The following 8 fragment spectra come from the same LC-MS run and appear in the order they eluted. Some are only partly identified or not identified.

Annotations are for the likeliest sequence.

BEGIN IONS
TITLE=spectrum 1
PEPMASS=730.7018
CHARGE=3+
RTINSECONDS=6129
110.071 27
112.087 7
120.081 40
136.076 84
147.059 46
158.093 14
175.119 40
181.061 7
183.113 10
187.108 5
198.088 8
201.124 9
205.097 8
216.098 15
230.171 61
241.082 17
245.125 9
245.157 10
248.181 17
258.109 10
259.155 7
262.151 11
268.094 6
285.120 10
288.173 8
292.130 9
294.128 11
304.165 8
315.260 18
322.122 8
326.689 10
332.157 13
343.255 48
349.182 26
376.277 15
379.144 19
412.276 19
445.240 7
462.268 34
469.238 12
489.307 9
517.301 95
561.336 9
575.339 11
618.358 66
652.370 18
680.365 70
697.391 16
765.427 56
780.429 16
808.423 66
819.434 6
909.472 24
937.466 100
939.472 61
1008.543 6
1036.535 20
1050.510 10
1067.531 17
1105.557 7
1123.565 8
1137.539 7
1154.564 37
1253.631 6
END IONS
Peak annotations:
m/z 175.119: y1 +R
m/z 262.151: y2 +S
m/z 349.182: y3 +S
m/z 462.268: y4 +L
m/z 561.336: y5 +V
m/z 618.358: y6 +G
m/z 765.427: y7 +F
m/z 939.472: y8 +C[+71.0371]
m/z 1067.531: y9 +Q
m/z 1154.564: y10 +S
m/z 1253.631: y11 +V
m/z 343.255: b1 +[+229.1629]-I
m/z 517.301: b2 +C[+71.0371]
m/z 680.365: b3 +Y
m/z 808.423: b4 +Q
m/z 937.466: b5 +E
m/z 1036.535: b6 +V
m/z 1123.565: b7 +S
m/z 158.093: y1-NH3
m/z 245.125: y2-NH3
m/z 332.157: y3-NH3
m/z 445.240: y4-NH3
m/z 1050.510: y9-NH3
m/z 1137.539: y10-NH3
m/z 1105.557: b7-H2O
m/z 315.260: a1
m/z 489.307: a2
m/z 652.370: a3
m/z 780.429: a4
m/z 909.472: a5
m/z 1008.543: a6
m/z 183.113: internal LS-H2O
m/z 187.108: internal VS
m/z 198.088: internal SQ-H2O
m/z 201.124: internal LS
m/z 205.097: internal FG
m/z 216.098: internal SQ
m/z 258.109: internal QE
m/z 292.130: internal YQ
m/z 294.128: internal C[+71.0371]F-CO
m/z 304.165: internal FGV
m/z 322.122: internal C[+71.0371]F
m/z 379.144: internal C[+71.0371]FG
m/z 112.087: immonium R-NH3
m/z 120.081: immonium F
m/z 136.076: immonium Y
m/z 230.171: cleaved tag
Interpretation: [+229.1629]-IC[+71.0371]YQEVSQC[+71.0371]FGVLSSR - highly likely, 90%
Protein match: DNA damage-binding protein 1 (DDB1, Q16531)

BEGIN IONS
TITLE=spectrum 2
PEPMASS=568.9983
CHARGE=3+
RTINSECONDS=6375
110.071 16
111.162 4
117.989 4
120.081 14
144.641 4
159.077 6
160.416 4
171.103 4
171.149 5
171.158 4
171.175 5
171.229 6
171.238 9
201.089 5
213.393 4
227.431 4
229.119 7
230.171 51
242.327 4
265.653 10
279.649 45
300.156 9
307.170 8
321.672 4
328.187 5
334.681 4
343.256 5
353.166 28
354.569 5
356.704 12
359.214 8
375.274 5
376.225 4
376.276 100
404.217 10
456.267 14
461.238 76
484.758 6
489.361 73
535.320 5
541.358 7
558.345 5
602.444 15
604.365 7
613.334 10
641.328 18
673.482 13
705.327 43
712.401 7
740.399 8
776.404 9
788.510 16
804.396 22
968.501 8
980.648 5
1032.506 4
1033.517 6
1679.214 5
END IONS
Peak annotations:
m/z 376.276: y1 +K[+229.1629]
m/z 489.361: y2 +I
m/z 602.444: y3 +L
m/z 673.482: y4 +A
m/z 788.510: y5 +D
m/z 404.217: b1 +[+229.1629]-C[+71.0371]
m/z 461.238: b2 +G
m/z 705.327: b4 +PM[+15.9949]
m/z 804.396: b5 +V
m/z 1032.506: b7 +LD
m/z 641.328: b4-CH4SO
m/z 740.399: b5-CH4SO
m/z 376.225: a1
m/z 776.404: a5
m/z 229.119: internal LD
m/z 300.156: internal LDA
m/z 328.187: internal VLD
m/z 230.171: cleaved tag
Interpretation: [+229.1629]-C[+71.0371]GPM[+15.9949]VLDALIK[+229.1629] - highly likely, 90%
Protein match: Succinate dehydrogenase [ubiquinone] iron-sulfur subunit, mitochondrial (SDHB, P21912)

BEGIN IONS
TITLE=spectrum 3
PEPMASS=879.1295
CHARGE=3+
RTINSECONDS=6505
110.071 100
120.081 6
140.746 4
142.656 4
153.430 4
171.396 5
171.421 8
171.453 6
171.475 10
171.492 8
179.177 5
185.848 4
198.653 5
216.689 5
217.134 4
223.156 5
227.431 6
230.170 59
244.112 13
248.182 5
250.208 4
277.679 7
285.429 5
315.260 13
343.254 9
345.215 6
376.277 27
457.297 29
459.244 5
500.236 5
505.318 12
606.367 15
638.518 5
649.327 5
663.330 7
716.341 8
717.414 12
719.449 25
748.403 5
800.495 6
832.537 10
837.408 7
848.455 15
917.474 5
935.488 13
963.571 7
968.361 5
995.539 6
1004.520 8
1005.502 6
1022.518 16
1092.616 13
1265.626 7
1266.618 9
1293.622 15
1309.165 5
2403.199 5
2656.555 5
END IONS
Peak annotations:
m/z 376.277: y1 +K[+229.1629]
m/z 505.318: y2 +E
m/z 606.367: y3 +T
m/z 719.449: y4 +L
m/z 832.537: y5 +I
m/z 963.571: y6 +M
m/z 1092.616: y7 +E
m/z 343.254: b1 +[+229.1629]-I
m/z 457.297: b2 +N
m/z 717.414: b4 +PY
m/z 848.455: b5 +M
m/z 935.488: b6 +S
m/z 1022.518: b7 +S
m/z 1293.622: b9 +PC[+71.0371]
m/z 917.474: b6-H2O
m/z 1005.502: b7-NH3
m/z 315.260: a1
m/z 1265.626: a9
m/z 110.071: immonium H
m/z 230.170: cleaved tag
Interpretation: [+229.1629]-INPYMSSPC[+71.0371]HIEMILTEK[+229.1629] - highly likely, 90%
Protein match: Large ribosomal subunit protein uL22 (RPL17, P18621)

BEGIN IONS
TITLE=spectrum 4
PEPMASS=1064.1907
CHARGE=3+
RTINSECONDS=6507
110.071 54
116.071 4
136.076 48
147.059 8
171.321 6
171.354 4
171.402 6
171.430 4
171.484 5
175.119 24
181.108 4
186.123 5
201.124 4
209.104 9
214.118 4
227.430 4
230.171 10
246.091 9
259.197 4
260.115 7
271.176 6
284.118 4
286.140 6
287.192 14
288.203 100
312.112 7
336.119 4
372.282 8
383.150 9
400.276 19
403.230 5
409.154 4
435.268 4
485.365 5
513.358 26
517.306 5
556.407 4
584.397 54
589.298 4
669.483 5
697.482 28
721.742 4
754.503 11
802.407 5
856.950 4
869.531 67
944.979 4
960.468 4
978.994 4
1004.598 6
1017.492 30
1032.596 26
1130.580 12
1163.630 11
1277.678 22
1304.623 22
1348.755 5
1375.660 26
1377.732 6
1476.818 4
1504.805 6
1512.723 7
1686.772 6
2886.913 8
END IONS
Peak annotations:
m/z 175.119: y1 +R
m/z 288.203: y2 +I
m/z 403.230: y3 +D
m/z 589.298: y5 +GE
m/z 802.407: y7 +NV
m/z 960.468: y9 +GT
m/z 1017.492: y10 +G
m/z 1130.580: y11 +I
m/z 1304.623: y12 +C[+71.0371]
m/z 1375.660: y13 +A
m/z 1512.723: y14 +H
m/z 1686.772: y15 +C[+71.0371]
m/z 287.192: b1 +[+229.1629]-G
m/z 400.276: b2 +L
m/z 513.358: b3 +L
m/z 584.397: b4 +A
m/z 697.482: b5 +L
m/z 754.503: b6 +G
m/z 869.531: b7 +D
m/z 1032.596: b8 +Y
m/z 1163.630: b9 +M
m/z 1277.678: b10 +N
m/z 1504.805: b12 +VQ
m/z 271.176: y2-NH3
m/z 259.197: a1
m/z 372.282: a2
m/z 485.365: a3
m/z 669.483: a5
m/z 1004.598: a8
m/z 1476.818: a12
m/z 181.108: internal HA-CO
m/z 186.123: internal NV-CO
m/z 209.104: internal HA
m/z 214.118: internal NV
m/z 246.091: internal MN
m/z 284.118: internal C[+71.0371]H-CO
m/z 286.140: internal LGD
m/z 312.112: internal C[+71.0371]H
m/z 336.119: internal GDY
m/z 383.150: internal C[+71.0371]HA
m/z 409.154: internal YMN
m/z 110.071: immonium H
m/z 136.076: immonium Y
m/z 230.171: cleaved tag
Interpretation: [+229.1629]-GLLALGDYMNVQC[+71.0371]HAC[+71.0371]IGGTNVGEDIR - highly likely, 90%
Protein match: Eukaryotic initiation factor 4A-III (EIF4A3, P38919)

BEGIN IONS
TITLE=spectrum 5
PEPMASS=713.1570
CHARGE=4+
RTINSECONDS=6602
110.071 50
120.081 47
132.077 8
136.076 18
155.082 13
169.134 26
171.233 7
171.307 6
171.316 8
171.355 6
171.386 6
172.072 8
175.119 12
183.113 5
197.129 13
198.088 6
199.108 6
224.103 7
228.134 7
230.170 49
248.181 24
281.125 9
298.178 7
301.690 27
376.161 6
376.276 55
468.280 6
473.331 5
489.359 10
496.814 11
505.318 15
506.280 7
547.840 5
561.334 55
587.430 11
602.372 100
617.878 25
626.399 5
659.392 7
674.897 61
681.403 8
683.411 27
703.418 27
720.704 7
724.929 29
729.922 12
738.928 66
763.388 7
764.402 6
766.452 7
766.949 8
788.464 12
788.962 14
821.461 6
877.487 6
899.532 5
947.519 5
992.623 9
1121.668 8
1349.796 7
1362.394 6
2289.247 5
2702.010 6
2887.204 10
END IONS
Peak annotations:
m/z 376.276: y1 +K[+229.1629]
m/z 505.318: y2 +E
m/z 602.372: y3 +P
m/z 301.690: y3++
m/z 703.418: y4 +T
m/z 587.430: b1 +[+229.1629]-K[+229.1629]
m/z 992.623: b4 +LYE
m/z 496.814: b4++
m/z 1121.668: b5 +E
m/z 561.334: b5++
m/z 617.878: b6++ +I
m/z 674.897: b7++ +N
m/z 738.928: b8++ +Q
m/z 788.464: b9++ +V
m/z 729.922: b8-H2O++
m/z 155.082: internal GP
m/z 169.134: internal PV-CO
m/z 172.072: internal GN
m/z 197.129: internal PV
m/z 199.108: internal TP
m/z 228.134: internal IN
m/z 298.178: internal PVT
m/z 376.161: internal FGNG
m/z 120.081: immonium F
m/z 136.076: immonium Y
m/z 230.170: cleaved tag
m/z 788.962: b9++ 13C
Interpretation: [+229.1629]-K[+229.1629]LYEEINQVFGNGPVTPEK[+229.1629] - almost certain, 99%
Modified residues: a TMT 6/10/11-plex tag on the N-terminus, a TMT 6/10/11-plex tag on K1 and a TMT 6/10/11-plex tag on K19; Backbone bonds with an ion: 11 of 18; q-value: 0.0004; Protein match: Cytochrome P450 20A1 (CYP20A1, Q6UW02)

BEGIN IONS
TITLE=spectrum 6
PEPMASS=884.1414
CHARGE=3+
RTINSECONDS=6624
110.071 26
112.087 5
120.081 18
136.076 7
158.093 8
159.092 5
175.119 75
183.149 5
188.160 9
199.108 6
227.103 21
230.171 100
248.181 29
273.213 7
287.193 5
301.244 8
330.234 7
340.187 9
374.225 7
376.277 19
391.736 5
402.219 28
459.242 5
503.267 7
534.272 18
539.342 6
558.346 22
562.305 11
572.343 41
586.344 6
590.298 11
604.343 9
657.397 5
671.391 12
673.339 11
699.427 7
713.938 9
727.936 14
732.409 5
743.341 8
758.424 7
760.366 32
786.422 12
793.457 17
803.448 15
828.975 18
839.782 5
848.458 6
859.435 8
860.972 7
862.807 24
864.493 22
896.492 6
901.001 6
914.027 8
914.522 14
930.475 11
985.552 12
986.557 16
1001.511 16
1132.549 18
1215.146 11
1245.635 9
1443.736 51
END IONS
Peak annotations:
m/z 175.119: y1 +R
m/z 534.272: y4 +IMD
m/z 760.366: y6 +PE
m/z 859.435: y7 +V
m/z 930.475: y8 +A
m/z 1001.511: y9 +A
m/z 1132.549: y10 +M
m/z 1245.635: y11 +L
m/z 1443.736: y13 +PT
m/z 901.001: y14++ +K[+229.1629]
m/z 287.193: b1 +[+229.1629]-G
m/z 402.219: b2 +D
m/z 503.267: b3 +T
m/z 590.298: b4 +S
m/z 604.343: b7++ +M[+15.9949]LK[+229.1629]
m/z 860.972: b12++
m/z 896.492: b13++ +A
m/z 158.093: y1-NH3
m/z 743.341: y6-NH3
m/z 673.339: b5-CH4SO
m/z 786.422: b6-CH4SO
m/z 985.552: b15-H2O++
m/z 374.225: a2
m/z 562.305: a4
m/z 862.807: parent-CH4SO+++
m/z 340.187: internal PEI
m/z 112.087: immonium R-NH3
m/z 230.171: cleaved tag
Interpretation: [+229.1629]-GDTSM[+15.9949]LK[+229.1629]PTLMAAVPEIMDR - almost certain, 99%
Modified residues: a TMT 6/10/11-plex tag on the N-terminus, oxidation on M5 and a TMT 6/10/11-plex tag on K7; Backbone bonds with an ion: 14 of 19; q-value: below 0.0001; Protein match: Fatty acid CoA ligase Acsl3 (ACSL3, O95573)

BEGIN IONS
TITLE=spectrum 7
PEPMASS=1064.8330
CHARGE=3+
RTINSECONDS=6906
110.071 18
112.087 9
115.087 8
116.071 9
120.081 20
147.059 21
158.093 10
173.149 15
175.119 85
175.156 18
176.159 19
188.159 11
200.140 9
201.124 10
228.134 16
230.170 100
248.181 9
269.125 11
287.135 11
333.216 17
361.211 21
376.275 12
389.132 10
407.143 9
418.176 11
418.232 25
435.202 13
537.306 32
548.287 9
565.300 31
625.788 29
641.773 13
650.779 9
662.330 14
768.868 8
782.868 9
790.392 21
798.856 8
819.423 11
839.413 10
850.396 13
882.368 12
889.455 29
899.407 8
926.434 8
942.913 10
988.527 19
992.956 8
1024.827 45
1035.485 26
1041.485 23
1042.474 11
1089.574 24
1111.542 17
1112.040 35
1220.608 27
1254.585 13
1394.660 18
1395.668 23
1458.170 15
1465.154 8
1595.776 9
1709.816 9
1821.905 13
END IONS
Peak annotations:
m/z 175.119: y1 +R
m/z 435.202: y3 +ME
m/z 548.287: y4 +L
m/z 662.330: y5 +N
m/z 790.392: y6 +Q
m/z 889.455: y7 +V
m/z 988.527: y8 +V
m/z 1089.574: y9 +T
m/z 1220.608: y10 +M
m/z 1394.660: y11 +C[+71.0371]
m/z 1821.905: y15
m/z 1111.542: y18++ +RED
m/z 158.093: y1-NH3
m/z 287.135: y2-NH3
m/z 418.176: y3-NH3
m/z 389.132: internal C[+71.0371]MT-H2O
m/z 407.143: internal C[+71.0371]MT
m/z 112.087: immonium R-NH3
m/z 120.081: immonium F
m/z 230.170: cleaved tag
m/z 1112.040: y18++ 13C
m/z 1395.668: y11 13C
Interpretation: [+229.1629]-M[+15.9949]GFC[+71.0371]TDREDINSLC[+71.0371]MTVVQNLMER - about even, 45%; or [+229.1629]-MGFC[+71.0371]TDREDINSLC[+71.0371]M[+15.9949]TVVQNLMER - about even, 45%
Protein match: Hydroxymethylglutaryl-CoA synthase, cytoplasmic (HMGCS1, Q01581)

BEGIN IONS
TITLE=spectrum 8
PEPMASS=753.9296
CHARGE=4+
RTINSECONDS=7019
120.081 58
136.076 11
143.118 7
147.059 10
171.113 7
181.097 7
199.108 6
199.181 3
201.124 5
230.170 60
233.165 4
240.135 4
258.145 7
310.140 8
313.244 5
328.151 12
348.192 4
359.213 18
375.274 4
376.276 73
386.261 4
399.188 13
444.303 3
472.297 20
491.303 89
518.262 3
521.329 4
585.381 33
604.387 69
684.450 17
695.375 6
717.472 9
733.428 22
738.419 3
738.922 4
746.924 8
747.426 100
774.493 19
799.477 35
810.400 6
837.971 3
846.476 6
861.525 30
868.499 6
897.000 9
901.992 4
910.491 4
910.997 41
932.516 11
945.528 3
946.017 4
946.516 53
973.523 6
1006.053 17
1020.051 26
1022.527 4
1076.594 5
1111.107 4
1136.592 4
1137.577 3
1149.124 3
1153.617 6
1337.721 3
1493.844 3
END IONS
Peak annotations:
m/z 376.276: y1 +K[+229.1629]
m/z 491.303: y2 +D
m/z 604.387: y3 +L
m/z 717.472: y4 +L
m/z 774.493: y5 +G
m/z 861.525: y6 +S
m/z 359.213: b1 +[+229.1629]-E
m/z 472.297: b2 +L
m/z 585.381: b3 +L
m/z 684.450: b4 +V
m/z 799.477: b5 +D
m/z 973.523: b6 +C[+71.0371]
m/z 1136.592: b7 +Y
m/z 1493.844: b8 +K[+229.1629]
m/z 747.426: b8++
m/z 846.476: b10++ +PT
m/z 910.997: b11++ +E
m/z 946.516: b12++ +A
m/z 1020.051: b13++ +F
m/z 1076.594: b14++ +I
m/z 738.419: b8-H2O++
m/z 901.992: b11-H2O++
m/z 1111.107: b15-H2O++
m/z 444.303: a2
m/z 945.528: a6
m/z 143.118: internal GL-CO
m/z 171.113: internal GL
m/z 181.097: internal PT-H2O
m/z 199.108: internal PT
m/z 201.124: internal IS
m/z 240.135: internal ISG-H2O
m/z 258.145: internal ISG
m/z 310.140: internal PTE-H2O
m/z 328.151: internal PTE
m/z 348.192: internal FIS
m/z 399.188: internal PTEA
m/z 521.329: internal YK[+229.1629]
m/z 695.375: internal C[+71.0371]YK[+229.1629]
m/z 810.400: internal DC[+71.0371]YK[+229.1629]
m/z 120.081: immonium F
m/z 136.076: immonium Y
m/z 230.170: cleaved tag
m/z 738.922: b8-H2O++ 13C
Interpretation: [+229.1629]-ELLVDC[+71.0371]YK[+229.1629]PTEAFISGLLDK[+229.1629] - highly likely, 90%

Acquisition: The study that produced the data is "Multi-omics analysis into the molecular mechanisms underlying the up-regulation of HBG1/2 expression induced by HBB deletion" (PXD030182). The sample is from Homo sapiens. The study asks how homozygous knockout of HBB in the human erythroid progenitor cell line HUDEP2 leads to up-regulation of HBG1/2 (fetal globin). Wild-type and HBB-knockout cells (three biological replicates each) were compared by ATAC-seq, RNA-seq, TMT-labelled proteomics and TiO2-enriched phosphoproteomics. Experimental condition: strain: HUDEP2; material: cells; mixed conditions: wild type and HBB knockout. The proteins had been digested by trypsin. Instrument: LTQ Orbitrap, HCD.